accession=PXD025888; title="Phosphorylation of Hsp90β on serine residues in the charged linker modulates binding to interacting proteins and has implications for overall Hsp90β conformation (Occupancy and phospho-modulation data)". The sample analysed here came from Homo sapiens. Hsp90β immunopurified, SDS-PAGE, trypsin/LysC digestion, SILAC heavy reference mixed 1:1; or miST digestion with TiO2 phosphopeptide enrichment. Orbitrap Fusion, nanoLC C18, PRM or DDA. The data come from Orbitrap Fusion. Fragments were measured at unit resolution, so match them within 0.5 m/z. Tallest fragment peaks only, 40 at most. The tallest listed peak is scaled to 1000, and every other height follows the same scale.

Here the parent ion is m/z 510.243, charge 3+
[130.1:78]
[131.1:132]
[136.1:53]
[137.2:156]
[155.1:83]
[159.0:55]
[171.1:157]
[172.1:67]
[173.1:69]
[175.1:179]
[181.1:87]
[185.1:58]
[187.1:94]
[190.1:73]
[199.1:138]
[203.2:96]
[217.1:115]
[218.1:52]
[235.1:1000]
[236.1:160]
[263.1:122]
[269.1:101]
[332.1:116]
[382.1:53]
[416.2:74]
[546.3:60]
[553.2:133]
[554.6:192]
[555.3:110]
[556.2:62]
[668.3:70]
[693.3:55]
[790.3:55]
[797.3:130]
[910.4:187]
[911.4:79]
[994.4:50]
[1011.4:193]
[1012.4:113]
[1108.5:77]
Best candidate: DFSAPTLEDHFNK[Label:13C(6)15N(2)]
Confidence in the match: very strong
Modified residues: a heavy SILAC label on K13 | Calculated mass: 1527.7085 Da | Matched intensity: 58% | Bonds covered: 10 of 12 | From protein: Microfibrillar-associated protein 1 (MFAP1, P55081) | Residues: 359-371 | Organism: Homo sapiens
Ions assigned:
- y_1-18, 137.2
- y_1, 155.1
- a_2, 235.1
- b_2, 263.1
- y_2, 269.1
- b_3-18, 332.1
- y_3, 416.2
- y_4, 553.2
- y_9^2+, 554.6
- y_5, 668.3
- y_6, 797.3
- y_7, 910.4
- y_7 isotope, 911.4
- y_8-17, 994.4
- y_8, 1011.4
- y_8 isotope, 1012.4
- y_9, 1108.5